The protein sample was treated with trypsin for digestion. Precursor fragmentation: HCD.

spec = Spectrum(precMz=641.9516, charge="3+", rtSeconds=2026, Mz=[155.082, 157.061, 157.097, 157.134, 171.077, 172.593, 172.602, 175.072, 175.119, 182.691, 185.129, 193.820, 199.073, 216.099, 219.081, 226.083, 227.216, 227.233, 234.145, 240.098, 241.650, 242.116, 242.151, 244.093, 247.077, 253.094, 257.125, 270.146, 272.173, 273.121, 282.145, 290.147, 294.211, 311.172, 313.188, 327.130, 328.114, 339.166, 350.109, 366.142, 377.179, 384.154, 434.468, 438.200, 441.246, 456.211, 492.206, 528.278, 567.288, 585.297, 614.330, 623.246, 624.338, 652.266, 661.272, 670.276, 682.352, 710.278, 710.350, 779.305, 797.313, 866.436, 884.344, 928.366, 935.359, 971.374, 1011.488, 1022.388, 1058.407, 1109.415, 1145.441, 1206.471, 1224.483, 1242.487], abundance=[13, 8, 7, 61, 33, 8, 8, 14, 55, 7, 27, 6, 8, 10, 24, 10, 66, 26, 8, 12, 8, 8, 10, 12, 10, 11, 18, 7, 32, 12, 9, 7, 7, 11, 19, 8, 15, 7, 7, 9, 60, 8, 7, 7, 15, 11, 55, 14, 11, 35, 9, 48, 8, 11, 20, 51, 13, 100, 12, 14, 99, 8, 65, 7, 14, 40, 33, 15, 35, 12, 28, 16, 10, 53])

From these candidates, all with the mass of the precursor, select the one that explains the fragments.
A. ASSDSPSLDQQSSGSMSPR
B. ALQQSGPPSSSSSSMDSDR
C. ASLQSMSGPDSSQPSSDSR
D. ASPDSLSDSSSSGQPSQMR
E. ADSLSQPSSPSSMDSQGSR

B, that is, ALQQSGPPSSSSSSMDSDR. Compare the matched b and y ions: 2 for A, 20 for B, 2 for C, 1 for D and 1 for E.

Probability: 0.99
Interpreted peaks: y1+ (175.119) | y2+ (290.147) | y3+ (377.179) | y4+ (492.206) | y5+ (623.246) | y6+ (710.278) | y7+ (797.313) | y8+ (884.344) | y9+ (971.374) | y10+ (1058.407) | y11+ (1145.441) | y12+ (1242.487) | y13++ (670.276) | b2+ (185.129) | b3+ (313.188) | b4+ (441.246) | b5+ (528.278) | b6+ (585.297) | b7+ (682.352) | b9+ (866.436) | y2-NH3+ (273.121) | y7-H2O+ (779.305) | y12-H2O+ (1224.483) | y13-H2O++ (661.272) | b6-H2O+ (567.288) | a2+ (157.134) | int. GP (155.082) | int. SS-H2O (157.061) | int. SS (175.072) | int. QS (216.099) | int. SM (219.081) | int. SGP (242.116) | int. LQ (242.151) | int. MD (247.077) | int. QQ (257.125) | int. PPS (282.145) | int. SGPP (339.166) | int. PPSSS (456.211)